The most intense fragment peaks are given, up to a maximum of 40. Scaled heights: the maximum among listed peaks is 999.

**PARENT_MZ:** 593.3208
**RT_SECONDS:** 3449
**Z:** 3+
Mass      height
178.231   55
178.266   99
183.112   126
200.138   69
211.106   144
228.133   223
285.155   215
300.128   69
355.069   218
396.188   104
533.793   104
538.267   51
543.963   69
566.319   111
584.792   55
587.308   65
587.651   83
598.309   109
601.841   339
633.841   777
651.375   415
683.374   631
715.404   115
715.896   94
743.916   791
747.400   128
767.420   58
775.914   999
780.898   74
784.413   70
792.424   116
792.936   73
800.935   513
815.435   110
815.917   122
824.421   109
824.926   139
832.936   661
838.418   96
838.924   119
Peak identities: 533.793 (y8++), 633.841 (y10++), 683.374 (y11++), 747.400 (y12++), 775.914 (y13++), 832.936 (y14++), 228.133 (b2), 285.155 (b3), 601.841 (y10-CH4SO++), 651.375 (y11-CH4SO++), 715.404 (y12-CH4SO++), 743.916 (y13-CH4SO++), 800.935 (y14-CH4SO++), 824.421 (y14-NH3++), 211.106 (b2-NH3), 396.188 (b4-NH3), 200.138 (a2), 587.651 (p-NH3+++), 300.128 (NGQ internal), 824.926 (y14-NH3++ isotope)
Assignment: INGQVAERPQHLIM(+15.99)R, probability 0.90
Modified residues: oxidation on M14
Chemical formula: C75H128N26O22S
Mass error: -0.6 ppm
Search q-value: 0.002
Neutral mass: 1776.941 Da

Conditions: The digest was prepared with trypsin. Fragmentation method: HCD.